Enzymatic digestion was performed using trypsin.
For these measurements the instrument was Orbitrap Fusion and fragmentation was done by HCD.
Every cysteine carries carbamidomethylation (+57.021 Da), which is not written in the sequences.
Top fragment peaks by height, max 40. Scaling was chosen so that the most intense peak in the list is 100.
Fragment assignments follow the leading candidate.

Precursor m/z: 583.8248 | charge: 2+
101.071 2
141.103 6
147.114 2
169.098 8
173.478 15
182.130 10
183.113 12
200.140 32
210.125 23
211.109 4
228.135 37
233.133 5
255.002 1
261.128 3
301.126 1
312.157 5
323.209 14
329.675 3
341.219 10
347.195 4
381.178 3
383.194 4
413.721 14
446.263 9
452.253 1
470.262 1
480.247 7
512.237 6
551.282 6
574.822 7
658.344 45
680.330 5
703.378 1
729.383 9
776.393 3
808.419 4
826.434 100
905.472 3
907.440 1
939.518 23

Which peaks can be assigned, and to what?
147.114 y(1) +K | 347.195 y(3) +AE | 446.263 y(4) +V | 658.344 y(6) +PD | 329.675 y(6)^2 | 729.383 y(7) +A | 826.434 y(8) +P | 413.721 y(8)^2 | 939.518 y(9) +I | 470.262 y(9)^2 | 228.135 b(2) +QV | 341.219 b(3) +I | 808.419 y(8)-H2O | 210.125 b(2)-H2O | 211.109 b(2)-NH3 | 323.209 b(3)-H2O | 703.378 b(7)-H2O | 101.071 a(1) | 200.140 a(2) | 574.822 precursor-H2O^2 | 141.103 internal-PA-CO | 169.098 internal-PA | 312.157 internal-PDV | 381.178 internal-PAPD | 383.194 internal-APDV | 480.247 internal-PAPDV | 512.237 internal-PDVAE | 551.282 internal-PAPDVA

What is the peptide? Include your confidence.
QVIPAPDVAEK
Probability: 0.99
Alternative assignments: none in contention

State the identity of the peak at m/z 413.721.
It is y(8)^2 at m/z 413.721: the last 8 residues (PAPDVAEK), charge 2+.